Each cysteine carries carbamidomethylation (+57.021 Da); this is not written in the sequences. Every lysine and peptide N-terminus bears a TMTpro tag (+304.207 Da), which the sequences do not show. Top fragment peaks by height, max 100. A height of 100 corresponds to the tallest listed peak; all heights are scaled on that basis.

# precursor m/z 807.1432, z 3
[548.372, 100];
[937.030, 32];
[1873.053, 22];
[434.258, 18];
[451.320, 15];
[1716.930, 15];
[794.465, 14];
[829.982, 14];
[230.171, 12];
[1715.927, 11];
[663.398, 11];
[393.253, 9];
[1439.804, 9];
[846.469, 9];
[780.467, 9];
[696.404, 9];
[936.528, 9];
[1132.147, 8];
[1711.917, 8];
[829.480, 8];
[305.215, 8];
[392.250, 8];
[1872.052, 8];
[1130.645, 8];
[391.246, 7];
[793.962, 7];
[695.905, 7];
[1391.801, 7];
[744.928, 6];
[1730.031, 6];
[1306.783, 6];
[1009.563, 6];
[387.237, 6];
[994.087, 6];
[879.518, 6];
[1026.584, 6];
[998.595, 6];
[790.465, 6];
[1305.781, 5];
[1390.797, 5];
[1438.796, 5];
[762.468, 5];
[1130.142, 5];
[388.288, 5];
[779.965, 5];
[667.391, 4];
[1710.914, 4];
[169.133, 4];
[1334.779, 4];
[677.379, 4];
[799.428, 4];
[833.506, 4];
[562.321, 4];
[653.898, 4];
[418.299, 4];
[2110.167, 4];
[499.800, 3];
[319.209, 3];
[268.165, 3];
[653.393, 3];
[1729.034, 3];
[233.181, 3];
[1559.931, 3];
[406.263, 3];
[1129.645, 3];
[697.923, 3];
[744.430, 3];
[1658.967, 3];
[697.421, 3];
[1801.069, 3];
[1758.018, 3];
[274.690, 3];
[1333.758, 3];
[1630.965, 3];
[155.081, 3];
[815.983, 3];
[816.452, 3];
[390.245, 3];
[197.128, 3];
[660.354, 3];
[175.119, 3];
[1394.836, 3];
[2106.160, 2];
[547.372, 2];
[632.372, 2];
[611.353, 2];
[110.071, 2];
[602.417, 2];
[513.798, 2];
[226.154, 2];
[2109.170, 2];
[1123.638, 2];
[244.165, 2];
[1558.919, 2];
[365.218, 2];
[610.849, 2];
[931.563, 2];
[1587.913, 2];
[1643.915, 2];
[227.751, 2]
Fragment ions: 268.165 [PLG internal], 274.690 [y2 2+], 305.215 [tag ion], 365.218 [PPLG internal], 406.263 [a1], 434.258 [b1], 451.320 [y1], 513.798 [b6 2+], 548.372 [y2], 562.321 [b7 2+], 610.849 [b8 2+], 611.353 [b8 2+ isotope], 660.354 [b3], 663.398 [y3], 667.391 [b9 2+], 695.905 [b10 2+], 696.404 [b10 2+ isotope], 697.421 [y11 2+], 697.923 [y11 2+ isotope], 744.430 [b11 2+], 762.468 [y4], 793.962 [b12 2+], 799.428 [b4-NH3], 816.452 [b4], 829.480 [b13 2+], 829.982 [b13 2+ isotope], 833.506 [y5], 936.528 [b15 2+], 998.595 [a6], 1009.563 [b6-NH3], 1026.584 [b6], 1123.638 [b7], 1390.797 [b10], 1391.801 [b10 isotope], 1872.052 [b15]
First choice: EPERPLPPLGPVAVDPK
Estimated confidence: 99%
Not ruled out: n/a
Modified residues: only the fixed ones
Calculated mass: 2418.4132 Da
Protein's organism: Homo sapiens
Order not shown by the fragments: P2-E3, P5-L6

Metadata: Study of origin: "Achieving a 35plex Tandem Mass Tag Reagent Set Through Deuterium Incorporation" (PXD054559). organism=Homo sapiens. Experimental condition: material: cells. The digestion used trypsin. Acquired with HCD fragmentation.